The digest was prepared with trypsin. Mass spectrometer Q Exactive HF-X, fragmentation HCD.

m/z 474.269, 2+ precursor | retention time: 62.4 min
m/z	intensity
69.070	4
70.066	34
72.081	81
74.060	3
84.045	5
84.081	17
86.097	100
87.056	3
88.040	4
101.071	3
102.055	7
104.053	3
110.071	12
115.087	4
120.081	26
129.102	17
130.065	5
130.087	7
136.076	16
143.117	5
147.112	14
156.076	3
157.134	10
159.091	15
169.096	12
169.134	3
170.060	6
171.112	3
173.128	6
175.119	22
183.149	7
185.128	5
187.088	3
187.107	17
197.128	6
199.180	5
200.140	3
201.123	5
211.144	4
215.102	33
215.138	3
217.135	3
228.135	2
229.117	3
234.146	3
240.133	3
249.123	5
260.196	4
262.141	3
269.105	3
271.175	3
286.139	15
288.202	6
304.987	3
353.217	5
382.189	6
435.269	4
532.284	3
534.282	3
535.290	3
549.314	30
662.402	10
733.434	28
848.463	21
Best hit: VDAINFIR
Conf.: secure, 99%
Other contenders: none found
Mods: none
Monoisotopic mass: 946.5236 Da
Share of listed intensity explained: 60%
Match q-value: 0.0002
Fragment assignments:
immonium L/I	86.097
immonium V	72.081
b2	215.102
y4	549.314
y6	733.434
immonium F	120.081
y1	175.119
y7	848.463
a2	187.107
b3	286.139
y5	662.402
AI-CO internal	157.134
y2	288.202
AI internal	185.128
y3	435.269
immonium D	88.040
y2-NH3	271.175
IN-CO internal	200.140
immonium N	87.056
y4-NH3	532.284
IN internal	228.135